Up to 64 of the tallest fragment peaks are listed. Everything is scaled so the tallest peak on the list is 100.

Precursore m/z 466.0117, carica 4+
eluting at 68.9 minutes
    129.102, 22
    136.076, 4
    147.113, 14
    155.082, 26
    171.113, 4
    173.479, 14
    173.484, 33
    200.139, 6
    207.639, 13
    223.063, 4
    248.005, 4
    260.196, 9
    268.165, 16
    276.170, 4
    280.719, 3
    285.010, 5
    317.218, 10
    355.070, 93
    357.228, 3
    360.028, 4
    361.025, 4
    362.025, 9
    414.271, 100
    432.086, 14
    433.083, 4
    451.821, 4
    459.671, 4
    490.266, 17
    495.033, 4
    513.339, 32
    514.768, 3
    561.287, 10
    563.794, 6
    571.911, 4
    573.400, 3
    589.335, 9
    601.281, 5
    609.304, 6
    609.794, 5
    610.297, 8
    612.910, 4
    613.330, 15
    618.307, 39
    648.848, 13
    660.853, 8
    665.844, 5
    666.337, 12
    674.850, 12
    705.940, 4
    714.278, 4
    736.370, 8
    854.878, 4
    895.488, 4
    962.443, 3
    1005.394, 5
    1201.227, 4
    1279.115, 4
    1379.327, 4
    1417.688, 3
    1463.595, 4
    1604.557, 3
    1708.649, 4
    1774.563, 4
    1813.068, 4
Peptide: KFVDVM(+15.99)KEQNIVPGIK
Conf.: very high, 99%
Modifications: oxidation on M6
Molecular formula: C84H141N21O24S
Bond coverage: 11 of 15
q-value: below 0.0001
Fragment annotation:
129.102 y1-H2O
147.113 y1
155.082 int(PG)
171.113 int(GI)
207.639 y4^2
260.196 y2
268.165 int(PGI)
276.170 b2
317.218 y3
357.228 b3-H2O
414.271 y4
490.266 b4
513.339 y5
561.287 b9^2
589.335 b5
609.304 b10-H2O^2
609.794 b10-NH3^2
618.307 b10^2
665.844 b11-H2O^2
666.337 b11-NH3^2
674.850 b11^2
736.370 b6

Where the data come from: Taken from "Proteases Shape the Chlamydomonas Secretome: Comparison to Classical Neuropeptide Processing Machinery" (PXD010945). organism=Chlamydomonas reinhardtii. Sample details: material: soluble secretome of mating gametes; extract: SDS-PAGE gel slice, tryptic digest. Enzymatic digestion was performed using trypsin. The peptide ions were fragmented by HCD; the mass spectrometer was Orbitrap Fusion.